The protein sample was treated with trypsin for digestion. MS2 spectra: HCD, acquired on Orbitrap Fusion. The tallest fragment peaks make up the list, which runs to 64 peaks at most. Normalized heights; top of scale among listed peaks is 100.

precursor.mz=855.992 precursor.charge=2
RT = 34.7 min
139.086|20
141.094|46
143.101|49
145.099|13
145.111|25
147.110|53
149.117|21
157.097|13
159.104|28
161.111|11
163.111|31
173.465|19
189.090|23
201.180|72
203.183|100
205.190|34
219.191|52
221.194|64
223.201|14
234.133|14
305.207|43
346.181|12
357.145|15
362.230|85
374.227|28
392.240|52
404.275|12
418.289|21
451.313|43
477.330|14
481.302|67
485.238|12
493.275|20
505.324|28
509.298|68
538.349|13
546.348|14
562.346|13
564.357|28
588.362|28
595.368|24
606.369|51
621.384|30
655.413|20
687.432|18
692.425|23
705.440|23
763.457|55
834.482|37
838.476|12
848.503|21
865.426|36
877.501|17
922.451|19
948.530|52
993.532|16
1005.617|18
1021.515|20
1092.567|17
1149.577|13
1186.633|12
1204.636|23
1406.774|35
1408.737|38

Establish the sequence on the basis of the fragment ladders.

Precursor m/z 855.992 at 2+ works out to 1709.969 Da neutral mass.

y-ion series, C-terminus onward, starting at 19.018 (water plus a proton):
y1 451.313: +432.295 = K(+304.21)
y2 538.349: +87.036 = S
y3 595.368: +57.019 = G
y5 763.457: +168.089 = a gap (could be A + P, in either order)
y6 877.501: +114.044 = N
How far from the last y ion to MH+? 833.48 = an unresolved gap

Stepping through the b ions from the N-terminus, beginning from a proton (1.007):
b1 392.240: +391.233 = S with the terminal +304.21
b2 505.324: +113.084 = L/I
b3 606.369: +101.045 = T
b4 705.440: +99.071 = V
b5 834.482: +129.042 = E
b6 948.530: +114.048 = N

Together the steps give (itraq8)-SLTVEN[168.089 Da]GSK(itraq8), with each open stretch written as its mass. Mass does not tell L from I, so L stands for either.

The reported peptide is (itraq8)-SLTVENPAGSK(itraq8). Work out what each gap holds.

168.089 Da is PA, whose residues add up to 168.090.
Whole peptide: calculated 1709.977 Da, measured 1709.969.

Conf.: 0.99
Matched peaks: 451.313 -> y1, 538.349 -> y2, 595.368 -> y3, 763.457 -> y5, 877.501 -> y6, 392.240 -> b1, 505.324 -> b2, 606.369 -> b3, 705.440 -> b4, 834.482 -> b5, 948.530 -> b6, 588.362 -> b3-H2O, 687.432 -> b4-H2O, 477.330 -> a2